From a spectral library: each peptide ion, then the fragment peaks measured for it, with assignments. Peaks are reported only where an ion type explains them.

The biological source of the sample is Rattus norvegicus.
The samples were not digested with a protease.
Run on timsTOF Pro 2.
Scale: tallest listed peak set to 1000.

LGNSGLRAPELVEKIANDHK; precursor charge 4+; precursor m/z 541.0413
[
[284.168, 35] (y(2)),
[583.832, 21] (y(10)++),
[584.275, 83] (y(5)),
[597.342, 30] (y(16)+++),
[626.672, 35] (b(18)+++),
[683.366, 30] (y(19)+++),
[696.874, 31] (y(12)++),
[697.361, 129] (y(6)),
[954.496, 62] (y(8)),
[978.489, 27] (b(10)-NH3),
[995.521, 51] (b(10)),
[1108.614, 16] (b(11)),
[1464.800, 60] (b(14)),
[1991.060, 316] (y(18)),
[2030.060, 389] (y(19)-H2O),
[2048.082, 1000] (y(19))
]
Confidence: 99%